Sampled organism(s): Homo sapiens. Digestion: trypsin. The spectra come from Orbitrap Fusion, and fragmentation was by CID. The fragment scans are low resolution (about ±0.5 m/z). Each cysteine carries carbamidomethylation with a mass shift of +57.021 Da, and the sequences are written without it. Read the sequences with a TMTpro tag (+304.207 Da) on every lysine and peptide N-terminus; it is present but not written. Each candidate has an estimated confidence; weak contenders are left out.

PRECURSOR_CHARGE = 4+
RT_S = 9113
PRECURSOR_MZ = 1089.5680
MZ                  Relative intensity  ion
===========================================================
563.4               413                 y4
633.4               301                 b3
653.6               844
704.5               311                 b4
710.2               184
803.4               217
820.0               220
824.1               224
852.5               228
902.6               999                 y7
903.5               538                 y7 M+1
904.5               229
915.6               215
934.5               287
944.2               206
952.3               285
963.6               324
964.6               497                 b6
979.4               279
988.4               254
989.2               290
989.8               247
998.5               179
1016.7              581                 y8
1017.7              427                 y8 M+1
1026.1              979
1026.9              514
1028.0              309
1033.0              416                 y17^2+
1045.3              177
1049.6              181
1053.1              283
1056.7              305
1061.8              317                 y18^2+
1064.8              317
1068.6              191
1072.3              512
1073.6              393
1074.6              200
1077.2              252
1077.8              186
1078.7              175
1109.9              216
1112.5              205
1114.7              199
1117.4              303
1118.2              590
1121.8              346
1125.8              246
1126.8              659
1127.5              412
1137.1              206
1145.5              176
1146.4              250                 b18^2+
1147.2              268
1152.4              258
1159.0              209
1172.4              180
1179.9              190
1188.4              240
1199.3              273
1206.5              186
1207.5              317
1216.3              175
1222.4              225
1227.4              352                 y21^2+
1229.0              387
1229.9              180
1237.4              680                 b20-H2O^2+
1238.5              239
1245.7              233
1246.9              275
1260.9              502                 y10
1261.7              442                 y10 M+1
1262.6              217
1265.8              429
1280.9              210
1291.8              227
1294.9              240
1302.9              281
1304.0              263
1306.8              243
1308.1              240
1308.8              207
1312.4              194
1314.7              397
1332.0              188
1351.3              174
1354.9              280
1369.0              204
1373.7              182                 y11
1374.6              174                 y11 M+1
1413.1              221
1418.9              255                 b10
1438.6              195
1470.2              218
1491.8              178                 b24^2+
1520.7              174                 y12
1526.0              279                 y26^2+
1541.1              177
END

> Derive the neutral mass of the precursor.
Result 4354.243 Da; calc: (m/z − 1.00728) × 4.

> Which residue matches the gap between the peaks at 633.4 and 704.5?
The gap comes to 71.1. The residue that fits is alanine (A), residue mass 71.0.

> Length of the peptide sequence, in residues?
Peptide length = 35 residues.

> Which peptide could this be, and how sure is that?
TNIAFLQNVLNNQQFLAGTVDTQFIDENPELFQLR - 99%

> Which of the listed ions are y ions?
y4, y7, y8, y10, y11, y12, y17, y18, y21 and y26.

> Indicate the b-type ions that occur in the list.
b3, b4, b6, b10, b18 and b24.

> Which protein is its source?
Pyruvate carboxylase, mitochondrial (PC, P11498), residues 457 to 491.

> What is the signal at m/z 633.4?
Peak m/z 633.4 -> b3: the first 3 residues (TNI), charge 1+.